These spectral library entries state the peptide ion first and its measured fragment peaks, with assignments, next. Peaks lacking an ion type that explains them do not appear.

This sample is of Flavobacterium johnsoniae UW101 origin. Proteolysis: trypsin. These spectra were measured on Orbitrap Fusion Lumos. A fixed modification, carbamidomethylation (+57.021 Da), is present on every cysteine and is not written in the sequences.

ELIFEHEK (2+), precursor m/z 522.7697
102.054/3% a1
110.070/7% imm. H
120.080/10% imm. F
129.101/2% y1-H2O
130.085/2% y1-NH3
147.112/4% y1
215.138/63% a2
225.122/9% b2-H2O
233.164/4% internal IF-CO
239.113/2% internal EH-CO
243.133/27% b2
249.097/5% internal EH-H2O
258.143/7% y2-H2O
261.159/2% internal IF
267.107/17% internal EH
276.154/8% y2
277.117/3% internal FE
338.206/6% b3-H2O
345.164/6% y5++
356.216/2% b3
378.139/2% internal EHE-H2O
395.202/3% y3-H2O
396.150/5% internal EHE
401.706/10% y6++
413.212/35% y3
414.175/14% internal FEH
458.248/2% y7++
485.273/1% b4-H2O
513.763/12% parent-H2O++
527.258/6% internal IFEH
542.254/26% y4
543.216/13% internal FEHE
671.311/5% y5-H2O
689.321/100% y5
751.372/2% b6-H2O
769.384/1% b6
784.394/3% y6-H2O
802.404/54% y6
880.415/1% b7-H2O
898.424/1% b7
915.487/3% y7
Estimated probability: 99%

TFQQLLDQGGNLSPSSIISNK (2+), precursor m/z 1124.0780
221.128/38% a2
249.122/22% b2
261.155/29% y2
315.164/17% internal NLS
348.186/62% y3
377.181/14% b3
385.206/20% internal LSPS
404.191/15% internal FQQ
461.269/50% y4
505.239/28% b4
618.318/22% b5
828.439/21% y8-NH3
845.467/100% y8
932.499/49% y9
1045.596/18% y10
1273.668/22% y13
1384.698/23% b13-H2O
1516.746/20% y15
Estimated probability: 99%

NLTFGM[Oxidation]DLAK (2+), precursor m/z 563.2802
120.080/5% imm. F
129.101/7% y1-H2O
130.085/3% y1-NH3
147.112/7% y1
187.143/2% internal LT-CO
200.139/100% a2
211.107/7% b2-NH3
215.138/2% internal LT
218.149/7% y2
221.128/8% internal TF-CO
228.133/25% b2
231.112/2% internal TF-H2O
249.122/2% internal TF
311.170/11% b3-H2O
312.154/4% b3-NH3
320.090/6% internal GM[Oxidation]D
329.181/6% b3
331.233/9% y3
399.195/2% y7++
433.173/2% internal GM[Oxidation]DL
446.259/6% y4
467.158/4% internal FGM[Oxidation]D
516.244/2% b5-NH3
529.296/2% y5-CH4SO
586.317/18% y6-CH4SO
593.294/3% y5
650.315/28% y6
663.278/2% b6-NH3
733.385/25% y7-CH4SO
797.383/26% y7
834.432/40% y8-CH4SO
880.420/2% y8-H2O
898.430/34% y8
908.415/2% b8
Estimated probability: 99%

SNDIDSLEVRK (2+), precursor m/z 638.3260
129.101/31% y1-H2O
130.085/3% y1-NH3
147.112/9% y1
174.086/4% a2
185.055/9% b2-NH3
201.122/13% internal SL
202.081/30% b2
229.116/6% internal DI
230.076/5% internal ND
299.098/5% b3-H2O
300.081/15% b3-NH3
303.213/7% y2
317.107/79% b3
402.280/18% y3
413.163/4% b4-NH3
445.190/3% internal DSLE
531.321/16% y4
537.792/3% y9++
629.809/3% parent-NH3++
644.404/14% y5
731.436/52% y6
828.453/6% y7-H2O
846.462/100% y7
959.545/26% y8
1074.571/29% y9
Estimated probability: 99%

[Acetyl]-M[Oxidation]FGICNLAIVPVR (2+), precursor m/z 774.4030
175.118/23% y1
319.109/40% b2-H2O
330.143/31% b3-CH4SO
371.238/79% y3
394.141/31% b3
470.308/37% y4
654.426/57% y6
767.516/22% y7
881.556/31% y8
1041.582/100% y9
1211.686/72% y11
Estimated probability: 99%

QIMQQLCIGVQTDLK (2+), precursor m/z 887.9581
147.112/37% y1
214.154/86% a2
224.138/46% b2-H2O
242.148/34% b2
260.105/53% internal MQ
260.195/82% y2
356.162/33% b3-NH3
388.163/32% internal MQQ
501.246/35% b4
587.296/43% y5-NH3
604.323/53% y5
760.417/100% y7
1033.529/50% y9
Estimated probability: 99%